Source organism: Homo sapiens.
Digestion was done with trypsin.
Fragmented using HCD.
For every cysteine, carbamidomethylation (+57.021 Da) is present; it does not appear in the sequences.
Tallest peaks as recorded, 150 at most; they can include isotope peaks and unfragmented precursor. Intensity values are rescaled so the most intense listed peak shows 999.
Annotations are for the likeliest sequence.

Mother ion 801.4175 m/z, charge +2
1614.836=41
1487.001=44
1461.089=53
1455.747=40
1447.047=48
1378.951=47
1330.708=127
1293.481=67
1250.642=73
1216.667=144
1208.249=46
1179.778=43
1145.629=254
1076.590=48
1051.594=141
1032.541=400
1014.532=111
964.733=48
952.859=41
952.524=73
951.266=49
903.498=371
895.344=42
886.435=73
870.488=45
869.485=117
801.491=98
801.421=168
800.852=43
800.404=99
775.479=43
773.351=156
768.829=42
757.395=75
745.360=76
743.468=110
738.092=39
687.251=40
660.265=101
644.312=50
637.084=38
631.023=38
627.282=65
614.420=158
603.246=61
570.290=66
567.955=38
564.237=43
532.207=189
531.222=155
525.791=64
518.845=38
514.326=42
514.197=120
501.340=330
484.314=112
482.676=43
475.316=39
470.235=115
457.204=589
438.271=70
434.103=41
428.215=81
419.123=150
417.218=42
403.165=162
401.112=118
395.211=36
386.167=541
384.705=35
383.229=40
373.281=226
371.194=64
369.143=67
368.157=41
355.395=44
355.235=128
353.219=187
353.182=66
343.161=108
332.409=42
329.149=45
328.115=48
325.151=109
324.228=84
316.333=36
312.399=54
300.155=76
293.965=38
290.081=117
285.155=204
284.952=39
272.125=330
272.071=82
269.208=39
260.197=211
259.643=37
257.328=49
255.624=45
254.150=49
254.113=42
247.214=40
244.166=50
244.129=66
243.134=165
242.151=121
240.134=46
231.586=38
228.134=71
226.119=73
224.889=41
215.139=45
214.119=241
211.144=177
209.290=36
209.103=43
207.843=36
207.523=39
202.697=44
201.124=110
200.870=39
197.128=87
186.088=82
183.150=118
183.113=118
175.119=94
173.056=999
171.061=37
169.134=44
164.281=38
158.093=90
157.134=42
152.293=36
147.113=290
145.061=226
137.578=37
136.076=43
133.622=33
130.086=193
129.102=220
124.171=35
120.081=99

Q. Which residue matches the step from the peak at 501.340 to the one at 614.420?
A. A residue mass of 113.084, that of leucine or isoleucine (L/I), matches the observed gap of 113.080.

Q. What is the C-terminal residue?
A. Lysine [K].

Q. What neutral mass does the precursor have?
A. It is 1600.820 Da, since (m/z − 1.00728) × 2 gives that value.

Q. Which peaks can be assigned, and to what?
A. y1 +K (147.113), y2 +L (260.197), y3 +L (373.281), y4 +Q (501.340), y5 +I (614.420), y6 +E (743.468), y7 +C (903.498), y8 +E (1032.541), y9 +L (1145.629), y10 +A (1216.667), y11 +N (1330.708), b1 +[Carbamyl]-E (173.056), b2 +V (272.125), b3 +N (386.167), b4 +A (457.204), b5 +L (570.290), y1-H2O (129.102), y1-NH3 (130.086), y4-NH3 (484.314), y8-H2O (1014.532), b2-H2O (254.113), b3-H2O (368.157), b3-NH3 (369.143), a1 (145.061), a2 (244.129), internal-NA-CO (158.093), internal-NA (186.088), internal-VN (214.119), internal-LE-CO (215.139), internal-IQ (242.151), internal-LE (243.134), internal-EC-H2O (272.071), internal-VNA (285.155), internal-EC (290.081), internal-EIQ-H2O (353.182), internal-IQL (355.235), internal-EIQ (371.194), internal-ECE-H2O (401.112), internal-LEC (403.165), internal-ECE (419.123), internal-NALE (428.215), internal-CEIQ (531.222), internal-LECE (532.207)

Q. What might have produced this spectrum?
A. [Carbamyl]-EVNALECEIQLLK (prob. 99%)

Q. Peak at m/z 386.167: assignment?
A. The ion b3 gives the peak at m/z 386.167; it corresponds to the first 3 residues (EVN), charge 1+.

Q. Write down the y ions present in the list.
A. y1, y2, y3, y4, y5, y6, y7, y8, y9, y10 and y11.

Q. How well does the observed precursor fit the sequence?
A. The theoretical value, m/z 801.4138, yields a relative error of +4.6 ppm.

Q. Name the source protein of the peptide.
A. Mitogen-activated protein kinase kinase kinase 2 (MAP3K2, Q9Y2U5), residues 399 to 411.